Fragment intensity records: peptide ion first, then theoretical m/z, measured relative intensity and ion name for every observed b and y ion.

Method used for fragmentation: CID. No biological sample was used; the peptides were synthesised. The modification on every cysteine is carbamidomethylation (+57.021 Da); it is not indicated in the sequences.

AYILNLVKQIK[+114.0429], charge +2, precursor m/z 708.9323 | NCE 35
688.403/1000 <b6>
630.393/930 <y4>
956.589/630 <y7>
591.882/610 <y9++>
729.462/570 <y5>
673.414/500 <y10++>
261.156/400 <y1>
535.340/350 <y8++>
348.192/340 <b3>
1156.709/340 <b10>
1069.673/330 <y8>
787.471/320 <b7>
1043.625/300 <b9>
374.240/280 <y2>
575.319/280 <b5>
842.546/270 <y6>
578.858/180 <b10++>
461.276/170 <b4>
502.298/160 <y3>
522.316/160 <b9++>
235.108/140 <b2>
478.798/120 <y7++>
421.777/80 <y6++>
915.566/80 <b8>
458.287/60 <b8++>
1182.757/40 <y9>
365.235/20 <y5++>

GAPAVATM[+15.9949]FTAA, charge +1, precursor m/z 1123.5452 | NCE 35
1034.498/1000 <b11>
963.460/389 <b10>
862.413/305 <b9>
995.487/147 <y10>
715.344/105 <b8>
568.309/84 <b7>
657.291/74 <y6>
728.328/42 <y7>
827.397/32 <y8>
467.261/21 <b6>
396.224/11 <b5>
409.208/11 <y4>
556.244/11 <y5>
1066.524/11 <y11>

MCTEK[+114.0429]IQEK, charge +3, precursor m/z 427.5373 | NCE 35
575.282/1000 <y8++>
495.267/690 <y7++>
517.298/440 <y4>
404.214/360 <y3>
380.222/330 <y5++>
292.078/220 <b2>
276.155/170 <y2>
382.657/170 <b5++>
522.169/140 <b4>
503.228/130 <b7++>
567.750/110 <b8++>
393.126/100 <b3>
259.153/80 <y4++>
147.113/60 <y1>
439.199/50 <b6++>
764.307/50 <b5>
202.611/40 <y3++>
444.743/40 <y6++>
759.436/30 <y5>
877.391/20 <b6>
138.581/10 <y2++>

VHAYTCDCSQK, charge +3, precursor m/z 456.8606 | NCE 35
637.261/1000 <y5>
424.174/714 <b7++>
366.660/571 <b6++>
522.234/464 <y4>
611.734/393 <b10++>
547.705/357 <b9++>
399.149/322 <y6++>
362.203/250 <y3>
286.645/214 <b5++>
504.189/214 <b8++>
319.134/179 <y5++>
572.283/179 <b5>
261.621/107 <y4++>
471.235/107 <b4>
732.313/107 <b6>
147.113/71 <y1>
449.673/71 <y7++>
566.724/71 <y9++>
797.292/71 <y6>
275.171/36 <y2>
531.205/36 <y8++>
847.340/36 <b7>

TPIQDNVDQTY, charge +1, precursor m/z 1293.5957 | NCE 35
883.416/1000 <b8>
1112.522/560 <b10>
768.389/550 <b7>
1011.474/480 <b9>
1095.495/400 <y9>
555.277/260 <b5>
982.411/220 <y8>
440.250/160 <b4>
669.320/140 <b6>
739.326/70 <y6>
1192.548/70 <y10>
854.353/30 <y7>
625.283/20 <y5>
411.187/10 <y3>

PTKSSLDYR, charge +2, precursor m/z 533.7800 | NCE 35
338.182/1000 <y2>
729.378/700 <b7>
740.357/310 <y6>
434.730/180 <y7++>
868.452/110 <y7>
485.254/90 <y8++>
653.325/90 <y5>
327.203/50 <b3>
199.108/30 <b2>
414.235/30 <b4>
614.351/30 <b6>
969.500/30 <y8>
175.119/20 <y1>
453.209/20 <y3>
501.267/20 <b5>
566.293/20 <y4>
892.441/20 <b8>

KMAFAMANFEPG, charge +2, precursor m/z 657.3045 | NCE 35
1141.517/1000 <b10>
619.788/150 <b11++>
571.262/120 <b10++>
680.326/70 <b6>
1012.474/70 <b9>
549.285/60 <b5>
563.246/60 <y5>
634.283/60 <y6>
751.363/60 <b7>
478.248/30 <b4>
865.406/30 <b8>
302.135/20 <y3>
765.324/20 <y7>
836.361/20 <y8>
983.429/20 <y9>
331.180/10 <b3>
506.741/10 <b9++>
1054.466/10 <y10>